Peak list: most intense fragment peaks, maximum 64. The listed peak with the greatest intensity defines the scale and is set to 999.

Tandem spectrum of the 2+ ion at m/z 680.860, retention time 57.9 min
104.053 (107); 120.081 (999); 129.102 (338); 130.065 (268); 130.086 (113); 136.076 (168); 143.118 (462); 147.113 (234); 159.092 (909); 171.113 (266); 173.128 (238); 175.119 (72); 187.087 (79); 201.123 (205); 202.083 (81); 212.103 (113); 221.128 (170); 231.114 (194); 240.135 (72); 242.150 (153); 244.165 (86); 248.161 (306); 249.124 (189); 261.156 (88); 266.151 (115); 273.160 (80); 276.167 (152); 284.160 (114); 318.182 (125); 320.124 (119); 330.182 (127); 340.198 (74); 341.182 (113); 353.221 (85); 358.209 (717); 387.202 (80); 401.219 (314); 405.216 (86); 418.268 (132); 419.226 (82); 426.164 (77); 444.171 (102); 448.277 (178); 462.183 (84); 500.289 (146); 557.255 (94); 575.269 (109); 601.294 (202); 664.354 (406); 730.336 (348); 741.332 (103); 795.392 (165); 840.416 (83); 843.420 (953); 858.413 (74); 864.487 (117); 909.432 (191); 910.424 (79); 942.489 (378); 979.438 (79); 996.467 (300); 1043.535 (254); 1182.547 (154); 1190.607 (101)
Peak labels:
120.081 Imm-F
129.102 y1-H2O
130.086 y1-NH3
143.118 a2
147.113 y1
171.113 b2
212.103 int PN
221.128 int FT-CO
231.114 int FT-H2O
249.124 int FT
261.156 y2
318.182 b3
340.198 y3-H2O
341.182 y3-NH3
358.209 y3
401.219 b4-H2O
419.226 b4
500.289 b5-H2O
601.294 y5
730.336 y6
843.420 y7
942.489 y8
1043.535 y9
1190.607 y10
Best candidate: GIFTVLENEPNK
Conf.: 0.99
Mods: none
Backbone bonds with an ion: 9 of 11
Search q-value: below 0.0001
Neutral mass: 1359.705 Da
Order not fixed by the main ion series: G1-I2, N8-E9
Likely interfering peptide: ISGSTEPSVWSNMSESLTK/3 at m/z 680.66, with b2 201.123, y2 248.161, y4 448.277, b6 575.269, y6 664.354, y7 795.392, y8 909.432, y9 996.467, y10 1182.547

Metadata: The sample was prepared from Maribacter sp. MAR_2009_72. Sample conditions: strain: MAR_2009_72 (DSM 29384); material: cells; medium: HaHa_100V with 0.3 g/L casamino acids; treatment: galactose; dose: 2 g/L; time: harvest at OD600 0.25. The peptides result from digestion with trypsin. Spectra were recorded on Q Exactive HF using HCD fragmentation.